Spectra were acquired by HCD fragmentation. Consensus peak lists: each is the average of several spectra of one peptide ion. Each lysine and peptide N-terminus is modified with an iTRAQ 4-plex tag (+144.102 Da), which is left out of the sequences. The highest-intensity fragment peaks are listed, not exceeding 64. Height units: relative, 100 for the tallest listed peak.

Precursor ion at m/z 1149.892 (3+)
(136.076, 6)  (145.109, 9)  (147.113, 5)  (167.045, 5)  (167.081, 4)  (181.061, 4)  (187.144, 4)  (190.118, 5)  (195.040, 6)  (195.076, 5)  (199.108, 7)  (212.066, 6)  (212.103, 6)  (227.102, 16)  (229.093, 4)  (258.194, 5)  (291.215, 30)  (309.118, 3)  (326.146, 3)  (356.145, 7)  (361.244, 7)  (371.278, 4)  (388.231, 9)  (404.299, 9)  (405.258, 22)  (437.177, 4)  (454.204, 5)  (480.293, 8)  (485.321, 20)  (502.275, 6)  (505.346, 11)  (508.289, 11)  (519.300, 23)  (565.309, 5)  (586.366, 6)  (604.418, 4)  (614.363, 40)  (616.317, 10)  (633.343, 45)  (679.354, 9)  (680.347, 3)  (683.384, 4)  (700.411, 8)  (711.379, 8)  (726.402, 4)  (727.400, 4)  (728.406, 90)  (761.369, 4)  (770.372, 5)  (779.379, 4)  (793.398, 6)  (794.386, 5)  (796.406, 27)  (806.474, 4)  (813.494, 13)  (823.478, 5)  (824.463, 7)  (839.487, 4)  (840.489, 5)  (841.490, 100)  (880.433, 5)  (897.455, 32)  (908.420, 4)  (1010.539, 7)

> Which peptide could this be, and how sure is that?
IINENLPNNQTNNNGNPEESSLTYNNNK
Chance of being right: 99%

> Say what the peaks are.
136.076 immonium Y | 145.109 tag ion | 199.108 internal-PE-CO | 212.103 internal-PN | 227.102 internal-PE | 229.093 internal-NN | 258.194 b1+ | 291.215 y1+ | 326.146 internal-PNN | 356.145 internal-PEE | 371.278 b2+ | 388.231 y2-NH3+ | 405.258 y2+ | 454.204 internal-PNNQ | 485.321 b3+ | 502.275 y3-NH3+ | 519.300 y3+ | 586.366 a4+ | 614.363 b4+ | 616.317 y4-NH3+ | 633.343 y4+ | 700.411 a5+ | 711.379 b5-NH3+ | 728.406 b5+ | 761.369 y12-H2O++ | 770.372 y12++ | 779.379 y5-NH3+ | 796.406 y5+ | 813.494 a6+ | 823.478 b6-H2O+ | 824.463 b6-NH3+ | 841.490 b6+ | 880.433 y6-NH3+ | 897.455 y6+ | 1010.539 y7+

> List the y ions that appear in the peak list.
y1, y2, y3, y4, y5, y6, y7 and y12.